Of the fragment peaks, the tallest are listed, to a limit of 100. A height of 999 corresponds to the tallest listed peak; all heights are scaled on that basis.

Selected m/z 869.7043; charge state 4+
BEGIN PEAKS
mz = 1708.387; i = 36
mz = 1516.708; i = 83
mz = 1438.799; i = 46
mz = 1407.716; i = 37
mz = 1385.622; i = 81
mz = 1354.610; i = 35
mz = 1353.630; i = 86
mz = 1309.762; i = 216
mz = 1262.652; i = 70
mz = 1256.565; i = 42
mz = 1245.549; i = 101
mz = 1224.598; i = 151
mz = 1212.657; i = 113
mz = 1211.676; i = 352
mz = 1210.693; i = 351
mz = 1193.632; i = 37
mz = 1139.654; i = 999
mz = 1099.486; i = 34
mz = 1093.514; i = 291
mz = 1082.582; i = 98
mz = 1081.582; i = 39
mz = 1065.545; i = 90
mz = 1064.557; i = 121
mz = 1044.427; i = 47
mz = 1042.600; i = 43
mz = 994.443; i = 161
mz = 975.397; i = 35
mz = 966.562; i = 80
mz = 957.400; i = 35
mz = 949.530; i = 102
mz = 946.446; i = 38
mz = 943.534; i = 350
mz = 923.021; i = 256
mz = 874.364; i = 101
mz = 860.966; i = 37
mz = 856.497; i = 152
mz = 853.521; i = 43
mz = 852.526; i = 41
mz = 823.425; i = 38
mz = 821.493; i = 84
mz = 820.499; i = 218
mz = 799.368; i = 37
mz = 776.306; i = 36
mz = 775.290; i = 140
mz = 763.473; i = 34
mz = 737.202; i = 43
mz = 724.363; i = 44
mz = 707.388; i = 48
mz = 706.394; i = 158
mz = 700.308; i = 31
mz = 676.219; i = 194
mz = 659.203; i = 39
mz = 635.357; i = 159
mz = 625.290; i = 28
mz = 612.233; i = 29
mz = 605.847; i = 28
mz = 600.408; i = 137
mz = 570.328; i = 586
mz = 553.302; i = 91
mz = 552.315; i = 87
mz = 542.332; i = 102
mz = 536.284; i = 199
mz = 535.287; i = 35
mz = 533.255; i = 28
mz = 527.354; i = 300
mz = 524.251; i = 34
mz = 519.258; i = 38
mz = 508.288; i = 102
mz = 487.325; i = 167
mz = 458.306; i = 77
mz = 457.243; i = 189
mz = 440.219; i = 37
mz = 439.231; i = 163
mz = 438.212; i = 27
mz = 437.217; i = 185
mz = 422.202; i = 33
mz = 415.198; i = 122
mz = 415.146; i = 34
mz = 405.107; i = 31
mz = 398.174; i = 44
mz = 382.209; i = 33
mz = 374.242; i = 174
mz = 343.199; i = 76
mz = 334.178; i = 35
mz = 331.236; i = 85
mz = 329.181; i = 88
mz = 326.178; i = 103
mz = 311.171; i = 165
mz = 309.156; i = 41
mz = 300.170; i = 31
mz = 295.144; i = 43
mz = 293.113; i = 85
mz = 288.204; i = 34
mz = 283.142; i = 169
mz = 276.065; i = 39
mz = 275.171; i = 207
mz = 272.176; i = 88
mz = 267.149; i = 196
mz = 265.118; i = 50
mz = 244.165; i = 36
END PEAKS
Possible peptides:
- NLTQIPDSDNM[+15.9949]VVTSPGPGQVVAPVSGNNLGILR [0.90]
Monoisotopic mass: 3474.7777 Da
Precursor error: +3.0 ppm
Matched intensity: 44%
Protein: Syntenin-2 (Sdcbp2, Q99JZ0)
Assignments:
m/z 1139.654: y11
m/z 570.328: b5
m/z 1210.693: y12
m/z 943.534: y9
m/z 923.021: y19++
m/z 1309.762: y13
m/z 536.284: int PGPGQV
m/z 457.243: b4
m/z 437.217: int PGPGQ
m/z 283.142: int PGQ
m/z 311.171: b3-H2O
m/z 439.231: b4-H2O
m/z 856.497: y8
m/z 542.332: a5
m/z 1245.549: b11
m/z 553.302: b5-NH3
m/z 329.181: b3
m/z 552.315: b5-H2O
m/z 458.306: y4
m/z 343.199: int LTQ
m/z 1042.600: y10
m/z 309.156: int PGPG
m/z 440.219: b4-NH3
m/z 415.146: int PDSD
m/z 288.204: y2
m/z 382.209: int PGQV
m/z 605.847: y12++

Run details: The sample was sourced from Mus musculus. The protease here was trypsin. Spectra from Q Exactive.